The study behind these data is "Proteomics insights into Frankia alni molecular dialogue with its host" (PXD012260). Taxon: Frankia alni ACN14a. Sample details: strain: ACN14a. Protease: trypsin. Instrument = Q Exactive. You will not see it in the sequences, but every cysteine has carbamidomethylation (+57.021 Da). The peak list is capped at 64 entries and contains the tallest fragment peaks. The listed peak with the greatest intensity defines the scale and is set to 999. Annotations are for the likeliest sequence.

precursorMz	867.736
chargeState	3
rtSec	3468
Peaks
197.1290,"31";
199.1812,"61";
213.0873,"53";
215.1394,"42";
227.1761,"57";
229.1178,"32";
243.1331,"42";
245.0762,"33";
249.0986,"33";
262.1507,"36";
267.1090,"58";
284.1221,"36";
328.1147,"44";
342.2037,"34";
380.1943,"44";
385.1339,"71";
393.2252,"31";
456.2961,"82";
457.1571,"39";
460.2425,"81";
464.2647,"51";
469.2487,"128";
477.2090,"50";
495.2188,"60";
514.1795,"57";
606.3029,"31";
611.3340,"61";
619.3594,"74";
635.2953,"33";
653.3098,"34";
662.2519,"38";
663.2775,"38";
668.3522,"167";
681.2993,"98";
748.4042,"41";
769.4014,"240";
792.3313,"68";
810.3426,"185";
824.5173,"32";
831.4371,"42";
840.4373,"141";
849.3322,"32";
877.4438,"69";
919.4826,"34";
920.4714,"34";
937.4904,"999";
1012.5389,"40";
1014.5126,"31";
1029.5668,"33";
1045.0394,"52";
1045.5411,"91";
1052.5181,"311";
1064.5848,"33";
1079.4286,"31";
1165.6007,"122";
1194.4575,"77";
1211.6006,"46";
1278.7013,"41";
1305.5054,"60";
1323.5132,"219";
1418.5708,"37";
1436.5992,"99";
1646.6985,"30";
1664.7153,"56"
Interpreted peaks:
393.2252  y3
464.2647  y4
611.3340  y5
668.3522  y6
769.4014  y7
840.4373  y8
937.4904  y9
469.2487  y9²⁺
1052.5181  y10
1165.6007  y11
267.1090  b2
380.1943  b3
495.2188  b4
681.2993  b5
810.3426  b6
1323.5132  b11
1436.5992  b12
1664.7153  b14
919.4826  y9-H2O
920.4714  y9-NH3
460.2425  y9-H2O²⁺
249.0986  b2-H2O
477.2090  b4-H2O
792.3313  b6-H2O
1305.5054  b11-H2O
1646.6985  b14-H2O
653.3098  a5
199.1812  internal LL-CO
213.0873  internal PD
215.1394  internal EL-CO
227.1761  internal LL
229.1178  internal LD
243.1331  internal EL
245.0762  internal DE
284.1221  internal EGP
328.1147  internal PDD
342.2037  internal LLD
385.1339  internal GPDD
457.1571  internal PDDE
Proposed peptides:
1. EHLDWEGPDDELLDPATGFAAFR (99%)
Formula: C117H165N29O39
Calculated mass: 2600.1819 Da
Cleavages seen: 15 of 22
Source protein: PLD phosphodiesterase domain-containing protein (FRAAL1744, Q0RPY2)
Residues: 490-512
Organism: Frankia alni
Measured neutral mass: 2600.186 Da